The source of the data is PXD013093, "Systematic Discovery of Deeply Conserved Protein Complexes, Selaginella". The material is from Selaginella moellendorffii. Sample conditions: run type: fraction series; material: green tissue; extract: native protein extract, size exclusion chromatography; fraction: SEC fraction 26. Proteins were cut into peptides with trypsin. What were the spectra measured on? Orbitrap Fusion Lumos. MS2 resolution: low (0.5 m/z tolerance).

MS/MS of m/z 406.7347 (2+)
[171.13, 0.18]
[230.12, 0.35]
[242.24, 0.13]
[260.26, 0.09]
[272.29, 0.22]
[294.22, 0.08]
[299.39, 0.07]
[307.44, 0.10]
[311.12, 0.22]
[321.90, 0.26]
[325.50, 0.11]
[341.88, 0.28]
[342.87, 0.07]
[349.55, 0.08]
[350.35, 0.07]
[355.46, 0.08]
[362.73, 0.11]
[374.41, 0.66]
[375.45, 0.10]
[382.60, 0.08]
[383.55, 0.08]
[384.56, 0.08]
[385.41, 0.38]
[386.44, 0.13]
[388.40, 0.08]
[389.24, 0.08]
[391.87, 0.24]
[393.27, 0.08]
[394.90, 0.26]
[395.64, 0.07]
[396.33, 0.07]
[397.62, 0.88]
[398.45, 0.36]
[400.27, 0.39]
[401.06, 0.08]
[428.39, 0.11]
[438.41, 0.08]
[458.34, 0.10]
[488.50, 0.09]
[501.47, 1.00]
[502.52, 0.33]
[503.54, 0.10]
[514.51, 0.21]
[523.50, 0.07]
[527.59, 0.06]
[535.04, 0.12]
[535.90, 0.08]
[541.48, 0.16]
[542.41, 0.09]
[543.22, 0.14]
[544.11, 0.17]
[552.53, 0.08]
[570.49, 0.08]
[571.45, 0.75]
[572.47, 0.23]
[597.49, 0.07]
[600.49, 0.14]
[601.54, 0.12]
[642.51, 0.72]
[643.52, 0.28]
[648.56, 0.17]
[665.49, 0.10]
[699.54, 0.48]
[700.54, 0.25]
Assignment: LGAGELPR
Reliability: 99%
Modifications: none
Molecular formula: C35H61N11O11
Theoretical neutral mass: 811.4552 Da
Mass error: -0.4 ppm
Explained intensity: 43%
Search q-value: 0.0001
Organism: Selaginella moellendorffii
Neutral mass: 811.455 Da
Marked peaks: y2 272.29 | y3 385.41 | y4 514.51 | y5 571.45 | y6 642.51 | y6++ 321.90 | y7 699.54 | b2 171.13 | b3 242.24 | b4 299.39 | b5 428.39 | b6 541.48 | b6-H2O 523.50 | prec-H2O++ 397.62 | y3 isotope 386.44 | y5 isotope 572.47 | y6 isotope 643.52 | y7 isotope 700.54